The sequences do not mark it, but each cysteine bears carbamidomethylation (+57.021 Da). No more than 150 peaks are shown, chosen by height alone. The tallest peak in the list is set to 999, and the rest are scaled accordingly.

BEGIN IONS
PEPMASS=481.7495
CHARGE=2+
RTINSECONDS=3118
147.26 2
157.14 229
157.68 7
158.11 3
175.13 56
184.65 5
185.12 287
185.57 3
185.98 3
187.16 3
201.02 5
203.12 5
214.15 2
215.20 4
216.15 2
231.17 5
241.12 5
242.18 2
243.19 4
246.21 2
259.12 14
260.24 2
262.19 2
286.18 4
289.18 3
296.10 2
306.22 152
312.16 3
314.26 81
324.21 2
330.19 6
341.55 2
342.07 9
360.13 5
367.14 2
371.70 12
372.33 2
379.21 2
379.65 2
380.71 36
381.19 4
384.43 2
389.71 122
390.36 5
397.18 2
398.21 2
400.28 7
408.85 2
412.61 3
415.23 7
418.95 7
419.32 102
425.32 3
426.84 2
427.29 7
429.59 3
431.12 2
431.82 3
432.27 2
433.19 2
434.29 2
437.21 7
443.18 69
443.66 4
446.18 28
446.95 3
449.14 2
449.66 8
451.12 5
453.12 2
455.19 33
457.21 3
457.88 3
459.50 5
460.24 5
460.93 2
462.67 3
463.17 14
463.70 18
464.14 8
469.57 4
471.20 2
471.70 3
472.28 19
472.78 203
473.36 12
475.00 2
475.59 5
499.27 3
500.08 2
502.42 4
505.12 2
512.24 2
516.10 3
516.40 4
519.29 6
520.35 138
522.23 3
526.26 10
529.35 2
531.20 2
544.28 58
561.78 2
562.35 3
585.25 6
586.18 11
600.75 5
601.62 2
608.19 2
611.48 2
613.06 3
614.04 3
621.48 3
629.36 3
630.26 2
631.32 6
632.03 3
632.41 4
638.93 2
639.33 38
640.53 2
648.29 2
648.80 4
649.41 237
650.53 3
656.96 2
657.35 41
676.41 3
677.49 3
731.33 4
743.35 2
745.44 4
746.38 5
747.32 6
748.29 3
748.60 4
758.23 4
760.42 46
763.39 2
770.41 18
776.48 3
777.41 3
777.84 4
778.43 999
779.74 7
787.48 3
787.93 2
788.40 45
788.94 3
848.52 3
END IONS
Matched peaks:
m/z 157.14: a2 or y1-H2O
m/z 175.13: y1
m/z 185.12: b2
m/z 306.22: y2
m/z 314.26: b3
m/z 380.71: y6-H2O²⁺
m/z 389.71: y6²⁺
m/z 419.32: y3
m/z 443.18: b4
m/z 446.18: y7²⁺
m/z 472.78: parent-H2O²⁺
m/z 520.35: y4
m/z 544.28: b5
m/z 639.33: b6-H2O
m/z 640.53: b6-H2O M+1
m/z 649.41: y5
m/z 650.53: y5 M+1
m/z 657.35: b6
m/z 778.43: y6
m/z 788.40: b7
Suggested sequence: AIEETIMR - very high
Mods: none | Molecular formula: C40H71N11O14S | Monoisotopic mass: 961.4903 Da | Share of listed intensity explained: 83% | Bonds covered: 7 of 7 | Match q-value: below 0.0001 | From protein: Acyl-[acyl-carrier-protein] desaturase (AB1Y20_017947, A0AB34JQP6) | Protein positions: 205-212 | Organism: Prymnesium parvum | Measured neutral mass: 961.484 Da

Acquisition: The sample was sourced from Prymnesium parvum. Recorded for this sample: strain: 12B1; material: lyophilized cell pellet; extract: tryptic peptides (urea/SDS lysate). The proteins underwent trypsin digestion. Setup: Orbitrap Fusion, CID. Fragment m/z values are accurate only to about 0.5.